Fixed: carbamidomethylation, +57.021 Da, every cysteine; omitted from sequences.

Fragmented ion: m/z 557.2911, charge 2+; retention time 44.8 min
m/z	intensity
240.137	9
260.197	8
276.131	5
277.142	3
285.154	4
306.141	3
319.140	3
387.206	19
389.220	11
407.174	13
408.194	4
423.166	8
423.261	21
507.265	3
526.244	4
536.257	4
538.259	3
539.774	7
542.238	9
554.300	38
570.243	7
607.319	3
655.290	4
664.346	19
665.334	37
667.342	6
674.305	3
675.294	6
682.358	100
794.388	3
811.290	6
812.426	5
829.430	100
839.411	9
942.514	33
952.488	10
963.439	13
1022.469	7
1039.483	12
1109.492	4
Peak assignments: 260.197 y2 +LK, 423.261 y3 +Y, 554.300 y4 +M, 682.358 y5 +Q, 829.430 y6 +F, 942.514 y7 +L, 285.154 b3 +GNL, 665.334 y5-NH3, 674.305 b6-NH3, 389.220 LFQ internal, 407.174 FQM internal, 408.194 MYL internal, 536.257 QMYL internal
Candidate sequences:
1) GNLFQMYLK | secure, 99%
Formula: C52H80N12O13S
Calculated monoisotopic mass: 1112.5689 Da
Bonds covered: 6 of 8
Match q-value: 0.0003
Residues whose order the peaks leave open: G1-N2, L8-K9

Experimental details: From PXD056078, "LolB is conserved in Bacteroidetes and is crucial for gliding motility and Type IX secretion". Organism(s): Flavobacterium johnsoniae. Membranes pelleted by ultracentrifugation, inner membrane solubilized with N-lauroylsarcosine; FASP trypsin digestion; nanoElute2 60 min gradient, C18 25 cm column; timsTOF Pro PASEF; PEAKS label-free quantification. The proteins were cleaved with trypsin. Recorded on timsTOF Pro.